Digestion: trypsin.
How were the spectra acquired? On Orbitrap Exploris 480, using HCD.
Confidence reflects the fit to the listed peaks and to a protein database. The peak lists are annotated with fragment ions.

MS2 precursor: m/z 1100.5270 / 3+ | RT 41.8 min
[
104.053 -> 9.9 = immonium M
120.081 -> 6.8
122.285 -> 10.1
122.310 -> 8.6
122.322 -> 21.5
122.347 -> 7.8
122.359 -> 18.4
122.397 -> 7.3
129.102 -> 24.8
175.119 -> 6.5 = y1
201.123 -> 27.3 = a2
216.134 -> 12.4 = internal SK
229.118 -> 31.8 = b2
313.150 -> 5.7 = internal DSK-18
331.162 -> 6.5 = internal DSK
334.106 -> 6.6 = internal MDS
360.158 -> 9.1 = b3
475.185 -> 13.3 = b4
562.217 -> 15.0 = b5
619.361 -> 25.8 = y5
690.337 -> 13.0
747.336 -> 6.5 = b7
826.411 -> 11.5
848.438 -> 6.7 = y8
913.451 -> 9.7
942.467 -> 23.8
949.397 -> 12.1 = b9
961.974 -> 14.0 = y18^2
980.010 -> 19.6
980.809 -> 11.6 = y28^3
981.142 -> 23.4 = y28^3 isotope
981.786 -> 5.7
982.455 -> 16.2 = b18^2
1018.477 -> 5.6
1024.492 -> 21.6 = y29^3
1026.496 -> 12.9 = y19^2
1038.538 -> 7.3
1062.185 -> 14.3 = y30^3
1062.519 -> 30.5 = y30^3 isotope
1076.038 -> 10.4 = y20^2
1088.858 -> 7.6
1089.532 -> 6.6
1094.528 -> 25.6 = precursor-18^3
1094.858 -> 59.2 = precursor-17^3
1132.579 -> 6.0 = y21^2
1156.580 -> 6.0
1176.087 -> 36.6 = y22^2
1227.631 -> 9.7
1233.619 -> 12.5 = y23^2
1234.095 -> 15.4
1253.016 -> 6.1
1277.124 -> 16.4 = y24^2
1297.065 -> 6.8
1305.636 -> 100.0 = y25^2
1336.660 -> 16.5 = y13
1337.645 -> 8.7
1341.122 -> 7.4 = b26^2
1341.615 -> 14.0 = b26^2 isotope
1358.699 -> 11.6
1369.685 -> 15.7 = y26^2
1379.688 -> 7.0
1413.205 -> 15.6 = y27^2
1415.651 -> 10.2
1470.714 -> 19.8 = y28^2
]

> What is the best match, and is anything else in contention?
- DLMDSKGSDSLVEALRMDSSVNTGGDMLLSR - confident, 99%